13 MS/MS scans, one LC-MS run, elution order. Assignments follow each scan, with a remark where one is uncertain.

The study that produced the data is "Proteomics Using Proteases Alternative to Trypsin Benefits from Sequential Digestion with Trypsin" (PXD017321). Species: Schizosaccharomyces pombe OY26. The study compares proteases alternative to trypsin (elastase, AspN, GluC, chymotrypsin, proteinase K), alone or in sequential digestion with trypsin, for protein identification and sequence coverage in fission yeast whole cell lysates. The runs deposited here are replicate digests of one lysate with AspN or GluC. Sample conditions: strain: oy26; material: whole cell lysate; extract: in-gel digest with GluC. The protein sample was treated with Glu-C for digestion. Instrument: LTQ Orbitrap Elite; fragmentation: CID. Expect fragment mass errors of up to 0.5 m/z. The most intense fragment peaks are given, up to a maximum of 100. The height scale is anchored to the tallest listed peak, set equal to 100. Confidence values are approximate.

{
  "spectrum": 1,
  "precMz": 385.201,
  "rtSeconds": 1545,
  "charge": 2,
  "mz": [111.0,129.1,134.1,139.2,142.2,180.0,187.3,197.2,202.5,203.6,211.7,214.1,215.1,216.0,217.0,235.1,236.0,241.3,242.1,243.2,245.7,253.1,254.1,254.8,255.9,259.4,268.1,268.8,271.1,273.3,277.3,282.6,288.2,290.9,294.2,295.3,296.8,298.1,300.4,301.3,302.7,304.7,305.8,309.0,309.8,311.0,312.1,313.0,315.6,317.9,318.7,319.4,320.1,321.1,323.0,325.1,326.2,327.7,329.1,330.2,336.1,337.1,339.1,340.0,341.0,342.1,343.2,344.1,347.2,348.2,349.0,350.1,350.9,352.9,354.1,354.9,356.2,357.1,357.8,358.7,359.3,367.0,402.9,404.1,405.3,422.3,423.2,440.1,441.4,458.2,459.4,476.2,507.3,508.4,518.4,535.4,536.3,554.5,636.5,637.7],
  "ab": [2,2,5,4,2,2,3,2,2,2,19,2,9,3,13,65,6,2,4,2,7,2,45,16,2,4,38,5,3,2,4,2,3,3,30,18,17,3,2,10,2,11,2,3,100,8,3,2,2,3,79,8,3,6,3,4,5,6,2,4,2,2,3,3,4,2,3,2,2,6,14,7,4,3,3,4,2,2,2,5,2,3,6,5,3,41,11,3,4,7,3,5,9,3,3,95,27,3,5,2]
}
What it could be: unidentified

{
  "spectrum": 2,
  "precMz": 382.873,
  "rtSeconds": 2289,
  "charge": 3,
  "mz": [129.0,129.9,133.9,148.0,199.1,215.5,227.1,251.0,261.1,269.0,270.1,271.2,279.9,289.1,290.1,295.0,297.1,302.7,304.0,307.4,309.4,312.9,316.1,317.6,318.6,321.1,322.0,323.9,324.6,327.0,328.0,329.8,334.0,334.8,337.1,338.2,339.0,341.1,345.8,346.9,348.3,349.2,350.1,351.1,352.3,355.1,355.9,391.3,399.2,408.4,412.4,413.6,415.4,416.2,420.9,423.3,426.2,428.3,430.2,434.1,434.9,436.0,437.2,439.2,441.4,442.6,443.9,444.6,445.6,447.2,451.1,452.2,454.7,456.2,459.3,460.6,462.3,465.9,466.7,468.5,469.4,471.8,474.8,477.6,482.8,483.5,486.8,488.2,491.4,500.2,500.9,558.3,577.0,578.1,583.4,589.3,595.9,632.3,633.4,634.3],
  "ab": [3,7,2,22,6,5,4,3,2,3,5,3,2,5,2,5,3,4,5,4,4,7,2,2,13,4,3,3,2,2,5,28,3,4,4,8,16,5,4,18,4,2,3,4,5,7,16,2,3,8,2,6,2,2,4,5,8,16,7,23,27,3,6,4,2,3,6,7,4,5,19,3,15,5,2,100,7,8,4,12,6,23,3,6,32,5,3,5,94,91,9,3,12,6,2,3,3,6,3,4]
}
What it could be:
#1 RLC[+57.0215]QTRALE: 90%
Intensity explained: 26%
Cleavages seen: 2 of 8
From protein: Serine hydroxymethyltransferase, mitochondrial (shm2, Q10104)
Fragment matches: y1+ (148.0) | b7-H2O++ (434.9) | b8-H2O++ (491.4) | b8++ (500.2) | b4+ (558.3) | y5+ (589.3)

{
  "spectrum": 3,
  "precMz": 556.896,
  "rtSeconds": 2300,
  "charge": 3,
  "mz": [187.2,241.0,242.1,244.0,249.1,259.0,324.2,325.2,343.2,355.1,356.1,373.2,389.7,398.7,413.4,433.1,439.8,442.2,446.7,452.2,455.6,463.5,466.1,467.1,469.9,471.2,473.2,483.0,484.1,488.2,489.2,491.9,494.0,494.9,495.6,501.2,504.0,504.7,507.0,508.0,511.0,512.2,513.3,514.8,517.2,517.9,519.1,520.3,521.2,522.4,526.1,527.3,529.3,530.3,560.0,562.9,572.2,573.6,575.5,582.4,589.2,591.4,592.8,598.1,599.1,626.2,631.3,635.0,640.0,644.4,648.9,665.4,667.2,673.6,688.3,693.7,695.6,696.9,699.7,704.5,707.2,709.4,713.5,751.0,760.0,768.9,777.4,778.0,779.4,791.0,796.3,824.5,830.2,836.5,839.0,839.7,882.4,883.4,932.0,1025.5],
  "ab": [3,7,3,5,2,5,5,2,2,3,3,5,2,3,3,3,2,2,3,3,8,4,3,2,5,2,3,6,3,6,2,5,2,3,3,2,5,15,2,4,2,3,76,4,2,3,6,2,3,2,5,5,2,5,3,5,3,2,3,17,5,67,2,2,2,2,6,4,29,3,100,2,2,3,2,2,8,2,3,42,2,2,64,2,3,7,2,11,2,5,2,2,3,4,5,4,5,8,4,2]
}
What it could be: none found

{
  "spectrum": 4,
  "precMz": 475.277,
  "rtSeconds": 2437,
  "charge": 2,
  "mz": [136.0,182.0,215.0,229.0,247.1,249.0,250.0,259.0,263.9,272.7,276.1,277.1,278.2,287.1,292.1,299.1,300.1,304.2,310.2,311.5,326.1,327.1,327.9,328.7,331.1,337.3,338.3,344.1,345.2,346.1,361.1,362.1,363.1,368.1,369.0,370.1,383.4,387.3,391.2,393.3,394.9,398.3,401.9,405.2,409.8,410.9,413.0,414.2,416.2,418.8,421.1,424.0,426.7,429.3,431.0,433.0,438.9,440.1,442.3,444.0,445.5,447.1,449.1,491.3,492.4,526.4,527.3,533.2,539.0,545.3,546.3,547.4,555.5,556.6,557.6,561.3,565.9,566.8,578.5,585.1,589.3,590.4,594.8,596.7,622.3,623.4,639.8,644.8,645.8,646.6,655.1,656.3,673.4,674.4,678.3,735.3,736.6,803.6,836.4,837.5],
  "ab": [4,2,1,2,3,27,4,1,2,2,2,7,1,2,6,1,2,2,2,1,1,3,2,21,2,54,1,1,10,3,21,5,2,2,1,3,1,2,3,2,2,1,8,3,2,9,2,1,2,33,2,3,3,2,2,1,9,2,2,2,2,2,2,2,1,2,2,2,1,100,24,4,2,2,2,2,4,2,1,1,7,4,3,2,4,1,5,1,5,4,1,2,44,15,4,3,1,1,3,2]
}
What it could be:
#1 LYKALGRE: 90%
Intensity explained: 61%
Cleavages seen: 4 of 7
From protein: Phenylalanine--tRNA ligase beta subunit (frs1, O42849)
Fragment matches: immonium Y (136.0) | a2+ (249.0) | b2+ (277.1) | y2-NH3+ (287.1) | y6++ (337.3) | y3+ (361.1) | y3+ iso1 (362.1) | b3-H2O+ (387.3) | b3+ (405.2) | y7++ (418.8) | y5-H2O+ (527.3) | y5+ (545.3) | y5+ iso1 (546.3) | b5+ (589.3) | b5+ iso1 (590.4) | y6+ (673.4) | y6+ iso1 (674.4) | y7+ (836.4)

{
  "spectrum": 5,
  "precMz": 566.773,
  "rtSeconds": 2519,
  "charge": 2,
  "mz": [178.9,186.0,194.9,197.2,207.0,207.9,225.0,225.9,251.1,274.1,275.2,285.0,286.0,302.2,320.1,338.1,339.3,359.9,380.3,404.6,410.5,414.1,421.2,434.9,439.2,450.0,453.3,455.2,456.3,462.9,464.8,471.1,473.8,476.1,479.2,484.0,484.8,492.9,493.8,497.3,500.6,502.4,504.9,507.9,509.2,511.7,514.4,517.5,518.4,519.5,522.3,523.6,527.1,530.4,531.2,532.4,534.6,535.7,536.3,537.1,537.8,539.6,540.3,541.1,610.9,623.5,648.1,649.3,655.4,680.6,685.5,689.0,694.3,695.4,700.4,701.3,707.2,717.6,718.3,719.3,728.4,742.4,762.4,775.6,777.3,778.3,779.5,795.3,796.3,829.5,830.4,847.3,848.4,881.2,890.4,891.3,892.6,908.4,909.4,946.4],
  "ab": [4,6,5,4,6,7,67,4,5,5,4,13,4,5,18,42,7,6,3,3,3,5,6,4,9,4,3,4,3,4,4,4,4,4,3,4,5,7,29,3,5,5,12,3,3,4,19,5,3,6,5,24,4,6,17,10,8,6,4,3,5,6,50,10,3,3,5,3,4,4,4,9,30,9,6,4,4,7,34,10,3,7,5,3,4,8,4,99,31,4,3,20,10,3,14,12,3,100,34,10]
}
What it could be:
#1 SHLTFRENE: 98%
Intensity explained: 49%
Cleavages seen: 5 of 8
From protein: Chromatin-associated protein swi6 (swi6, P40381)
Fragment matches: b2-H2O+ (207.0) | b2+ (225.0) | b3-H2O+ (320.1) | b3+ (338.1) | b4-H2O+ (421.2) | b4+ (439.2) | y8-H2O++ (514.4) | y8++ (523.6) | y5+ (694.3) | y5+ iso1 (695.4) | b6+ (742.4) | y6-NH3+ (778.3) | y6-NH3+ iso1 (779.5) | y6+ (795.3) | y6+ iso1 (796.3) | y7-H2O+ (890.4) | y7+ (908.4) | y7+ iso1 (909.4)

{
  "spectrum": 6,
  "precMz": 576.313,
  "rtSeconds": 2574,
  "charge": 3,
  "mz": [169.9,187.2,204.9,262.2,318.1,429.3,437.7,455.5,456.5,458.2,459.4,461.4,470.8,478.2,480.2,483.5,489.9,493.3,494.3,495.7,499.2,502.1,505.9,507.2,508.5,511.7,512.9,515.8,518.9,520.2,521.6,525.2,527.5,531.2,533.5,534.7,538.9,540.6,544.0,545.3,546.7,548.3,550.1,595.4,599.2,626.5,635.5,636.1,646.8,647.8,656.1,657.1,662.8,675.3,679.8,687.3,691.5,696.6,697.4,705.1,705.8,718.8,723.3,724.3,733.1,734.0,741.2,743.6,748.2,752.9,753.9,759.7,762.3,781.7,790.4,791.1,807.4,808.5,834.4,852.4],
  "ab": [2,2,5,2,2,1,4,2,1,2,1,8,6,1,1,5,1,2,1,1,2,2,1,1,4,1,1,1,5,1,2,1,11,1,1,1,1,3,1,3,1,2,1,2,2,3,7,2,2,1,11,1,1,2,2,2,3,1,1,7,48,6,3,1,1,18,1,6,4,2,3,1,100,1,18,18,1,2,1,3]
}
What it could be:
#1 IKKFRAEHGQDVIGE: 98%
Intensity explained: 52%
Cleavages seen: 5 of 14
From protein: Probable citrate synthase, mitochondrial (cit1, Q10306)
Fragment matches: y2+ (204.9) | b14+++ or y10++ (527.5) | b11++ (656.1) | b12++ (705.8) | y13++ (743.6) | b13-H2O++ (752.9) | b13++ (762.3) | b14++ (790.4)

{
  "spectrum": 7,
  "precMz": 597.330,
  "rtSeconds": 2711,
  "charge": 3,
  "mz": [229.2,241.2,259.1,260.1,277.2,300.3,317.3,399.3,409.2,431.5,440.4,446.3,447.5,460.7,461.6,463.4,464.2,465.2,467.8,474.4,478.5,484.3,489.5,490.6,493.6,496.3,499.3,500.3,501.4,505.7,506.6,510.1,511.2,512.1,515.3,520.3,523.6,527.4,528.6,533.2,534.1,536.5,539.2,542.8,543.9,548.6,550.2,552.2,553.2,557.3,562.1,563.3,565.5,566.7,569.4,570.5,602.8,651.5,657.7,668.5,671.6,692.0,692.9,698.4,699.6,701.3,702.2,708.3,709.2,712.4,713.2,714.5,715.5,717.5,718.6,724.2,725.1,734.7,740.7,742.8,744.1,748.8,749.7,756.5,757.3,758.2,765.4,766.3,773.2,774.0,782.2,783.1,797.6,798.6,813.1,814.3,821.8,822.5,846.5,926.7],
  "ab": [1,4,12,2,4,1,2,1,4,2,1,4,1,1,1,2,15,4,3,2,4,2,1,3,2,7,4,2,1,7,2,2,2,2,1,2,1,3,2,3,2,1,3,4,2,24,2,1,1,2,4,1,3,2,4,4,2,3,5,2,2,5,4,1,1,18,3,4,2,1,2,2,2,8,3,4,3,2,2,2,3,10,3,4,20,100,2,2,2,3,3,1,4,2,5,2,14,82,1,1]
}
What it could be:
#1 VKDKKVVKLDC[+57.0215]SIEE: 98%
Intensity explained: 21%
Cleavages seen: 4 of 14
From protein: Uncharacterized ABC transporter ATP-binding protein C16H5.08c (SPBC16H5.08c, O42943)
Fragment matches: y2-H2O+ (259.1) | y2+ (277.2) | b14+++ (548.6) | b12++ (701.3) | b13-H2O++ or b13-NH3++ (748.8) | b13++ (757.3) | b7+ (797.6) | b7+ iso1 (798.6) | b14++ (821.8)

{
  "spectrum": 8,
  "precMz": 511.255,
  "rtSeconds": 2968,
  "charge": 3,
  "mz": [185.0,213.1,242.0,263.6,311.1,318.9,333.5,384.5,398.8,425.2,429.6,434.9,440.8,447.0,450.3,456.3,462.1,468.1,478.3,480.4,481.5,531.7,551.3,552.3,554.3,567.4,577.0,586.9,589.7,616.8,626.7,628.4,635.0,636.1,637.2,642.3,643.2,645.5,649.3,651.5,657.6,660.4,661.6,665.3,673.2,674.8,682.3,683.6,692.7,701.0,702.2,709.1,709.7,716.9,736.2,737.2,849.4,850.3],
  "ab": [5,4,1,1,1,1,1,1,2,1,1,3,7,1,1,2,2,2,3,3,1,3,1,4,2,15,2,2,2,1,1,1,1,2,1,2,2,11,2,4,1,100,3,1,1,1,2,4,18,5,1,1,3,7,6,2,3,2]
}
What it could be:
#1 VLWAQRSNKDDAE: 98%
Intensity explained: 61%
Cleavages seen: 5 of 12
From protein: Protein wos2 (wos2, Q11118)
Fragment matches: a2+ (185.0) | b2+ (213.1) | y11+++ (440.8) | y9++ (531.7) | y10++ (567.4) | y11-H2O++ (651.5) | y11++ (660.4) | b12++ (692.7) | y12++ (716.9)

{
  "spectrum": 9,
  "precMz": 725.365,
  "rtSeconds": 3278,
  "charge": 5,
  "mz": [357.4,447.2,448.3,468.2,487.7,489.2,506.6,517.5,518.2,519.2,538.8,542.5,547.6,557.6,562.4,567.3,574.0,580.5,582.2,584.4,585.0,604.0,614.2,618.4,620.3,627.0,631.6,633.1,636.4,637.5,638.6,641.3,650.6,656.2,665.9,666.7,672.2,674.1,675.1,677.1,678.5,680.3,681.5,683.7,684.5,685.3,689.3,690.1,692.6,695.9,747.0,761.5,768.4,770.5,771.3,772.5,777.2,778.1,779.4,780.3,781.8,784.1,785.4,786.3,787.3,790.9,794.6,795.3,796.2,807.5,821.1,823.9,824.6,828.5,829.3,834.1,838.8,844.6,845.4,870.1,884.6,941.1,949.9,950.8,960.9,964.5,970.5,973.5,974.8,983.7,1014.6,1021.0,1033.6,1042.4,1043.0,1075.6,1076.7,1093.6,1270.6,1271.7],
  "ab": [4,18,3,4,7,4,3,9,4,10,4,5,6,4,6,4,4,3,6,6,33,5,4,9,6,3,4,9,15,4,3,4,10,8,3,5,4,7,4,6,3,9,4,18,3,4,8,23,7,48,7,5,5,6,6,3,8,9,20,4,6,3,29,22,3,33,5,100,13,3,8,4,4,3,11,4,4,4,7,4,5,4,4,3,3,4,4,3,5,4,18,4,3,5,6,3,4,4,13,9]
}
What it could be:
#1 ARRLADAKNQAEGTASPASSTPTAPAEKEPTAPTTE: 90%
Intensity explained: 11%
Cleavages seen: 5 of 35
From protein: Protein vip1 (vip1, P87216)
Fragment matches: y4+ (447.2) | y4+ iso1 (448.3) | b15++ (777.2) | b24+++ (785.4) | y8+ (845.4) | y9+ (973.5) | y12+ (1270.6) | y12+ iso1 (1271.7)

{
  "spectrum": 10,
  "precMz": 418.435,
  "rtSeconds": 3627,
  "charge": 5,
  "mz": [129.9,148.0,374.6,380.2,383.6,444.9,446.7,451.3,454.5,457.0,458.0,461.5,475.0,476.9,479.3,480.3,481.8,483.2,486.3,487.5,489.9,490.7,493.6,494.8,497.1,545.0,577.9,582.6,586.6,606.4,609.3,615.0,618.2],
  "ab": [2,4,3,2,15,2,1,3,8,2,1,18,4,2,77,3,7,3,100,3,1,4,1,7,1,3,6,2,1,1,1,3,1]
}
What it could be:
#1 ITRDVLRYKADDGKPLVE: 85%
#2 something unlisted: 15%
Intensity explained: 36%
Cleavages seen: 2 of 17
From protein: 6-phosphogluconate dehydrogenase, decarboxylating (SPBC660.16, P78812)
Fragment matches: y1+ (148.0) | b4+ (486.3) | b4+ iso1 (487.5)

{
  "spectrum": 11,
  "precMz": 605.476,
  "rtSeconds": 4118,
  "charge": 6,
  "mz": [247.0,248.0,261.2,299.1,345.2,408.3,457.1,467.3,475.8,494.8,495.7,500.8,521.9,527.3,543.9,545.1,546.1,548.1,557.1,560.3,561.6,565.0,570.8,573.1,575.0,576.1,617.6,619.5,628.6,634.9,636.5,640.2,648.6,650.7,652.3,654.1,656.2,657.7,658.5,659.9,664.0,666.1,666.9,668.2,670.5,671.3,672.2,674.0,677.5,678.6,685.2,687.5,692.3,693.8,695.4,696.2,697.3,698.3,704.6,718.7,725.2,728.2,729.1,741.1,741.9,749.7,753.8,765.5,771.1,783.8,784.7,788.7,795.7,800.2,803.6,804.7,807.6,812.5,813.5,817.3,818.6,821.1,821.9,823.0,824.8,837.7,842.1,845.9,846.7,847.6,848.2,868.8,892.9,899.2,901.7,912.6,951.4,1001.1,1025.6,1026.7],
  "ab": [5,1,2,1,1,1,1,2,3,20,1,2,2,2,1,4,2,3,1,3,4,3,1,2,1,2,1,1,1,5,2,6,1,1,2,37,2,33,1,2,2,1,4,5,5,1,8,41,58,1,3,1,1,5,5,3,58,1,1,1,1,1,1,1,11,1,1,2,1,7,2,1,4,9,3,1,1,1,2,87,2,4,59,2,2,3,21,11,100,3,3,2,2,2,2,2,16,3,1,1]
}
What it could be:
#1 GRMHSKGKGIASSALPYVRSPPAWC[+57.0215]KADADSVVE: 60%
#2 something unlisted: 40%
Fragment matches: y2+ (247.0) | y5+ (548.1) | b6+ (697.3) | b6+ iso1 (698.3) | b15++ (741.9) | b24+++ (845.9)

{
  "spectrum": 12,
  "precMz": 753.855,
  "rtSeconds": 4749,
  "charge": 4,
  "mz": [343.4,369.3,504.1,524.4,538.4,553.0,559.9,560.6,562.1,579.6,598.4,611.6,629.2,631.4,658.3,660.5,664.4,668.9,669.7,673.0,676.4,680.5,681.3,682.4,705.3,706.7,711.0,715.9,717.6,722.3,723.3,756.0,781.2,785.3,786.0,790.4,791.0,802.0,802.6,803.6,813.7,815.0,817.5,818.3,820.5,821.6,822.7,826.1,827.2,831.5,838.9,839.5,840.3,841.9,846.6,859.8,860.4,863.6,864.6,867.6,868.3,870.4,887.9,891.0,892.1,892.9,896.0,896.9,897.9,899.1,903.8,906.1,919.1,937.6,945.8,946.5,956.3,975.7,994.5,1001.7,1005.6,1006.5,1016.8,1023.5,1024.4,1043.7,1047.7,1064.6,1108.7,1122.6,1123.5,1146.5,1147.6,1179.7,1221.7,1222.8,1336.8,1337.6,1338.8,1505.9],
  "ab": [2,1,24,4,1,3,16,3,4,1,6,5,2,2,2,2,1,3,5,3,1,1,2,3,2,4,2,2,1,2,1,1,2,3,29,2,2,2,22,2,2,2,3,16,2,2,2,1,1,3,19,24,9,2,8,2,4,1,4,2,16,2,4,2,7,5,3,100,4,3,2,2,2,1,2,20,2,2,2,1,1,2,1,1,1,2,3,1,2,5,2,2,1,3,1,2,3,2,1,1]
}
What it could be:
#1 KITPSMYDSVVDPAPPMPDHEQDVKSE: 90%
Intensity explained: 16%
Cleavages seen: 4 of 26
From protein: Deoxyhypusine hydroxylase (lia1, Q9P6K9)
Fragment matches: y15+++ (559.9) | b12++ (668.9) | y21+++ (786.0) | y14++ (790.4) | y15++ (838.9) | b10+ (1122.6) | b10+ iso1 (1123.5) | b12+ (1336.8) | b12+ iso1 (1337.6)

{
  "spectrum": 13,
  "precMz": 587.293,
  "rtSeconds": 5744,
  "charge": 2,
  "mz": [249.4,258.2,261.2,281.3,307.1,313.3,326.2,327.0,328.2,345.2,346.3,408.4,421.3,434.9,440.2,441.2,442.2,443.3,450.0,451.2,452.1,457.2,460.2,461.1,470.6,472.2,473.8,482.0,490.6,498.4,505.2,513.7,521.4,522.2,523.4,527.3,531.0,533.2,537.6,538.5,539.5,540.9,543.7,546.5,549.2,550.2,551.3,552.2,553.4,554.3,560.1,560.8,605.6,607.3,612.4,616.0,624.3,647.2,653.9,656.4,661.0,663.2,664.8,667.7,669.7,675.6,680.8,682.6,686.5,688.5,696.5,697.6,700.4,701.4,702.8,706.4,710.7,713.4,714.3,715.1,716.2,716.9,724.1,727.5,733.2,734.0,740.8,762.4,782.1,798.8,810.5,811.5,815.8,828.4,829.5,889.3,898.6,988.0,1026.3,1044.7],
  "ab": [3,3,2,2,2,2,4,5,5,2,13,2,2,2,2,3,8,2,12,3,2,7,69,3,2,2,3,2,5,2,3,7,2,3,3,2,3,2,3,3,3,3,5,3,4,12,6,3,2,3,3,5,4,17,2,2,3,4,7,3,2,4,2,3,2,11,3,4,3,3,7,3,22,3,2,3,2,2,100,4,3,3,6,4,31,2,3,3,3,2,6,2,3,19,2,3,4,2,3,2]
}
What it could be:
#1 QEPLVFNPTE: 98%
Intensity explained: 45%
Cleavages seen: 4 of 9
From protein: Calnexin homolog (cal1, P36581)
Fragment matches: y3+ (346.3) | y4-H2O+ (442.2) | y4-H2O+ iso1 (443.3) | y4+ (460.2) | y4+ iso1 (461.1) | b5-NH3+ (550.2) | b5-NH3+ iso1 (551.3) | y5+ (607.3) | y6+ (706.4) | b6+ (714.3) | b6+ iso1 (715.1) | b7-H2O+ (810.5) | b7-H2O+ iso1 (811.5) | b7+ (828.4) | b7+ iso1 (829.5)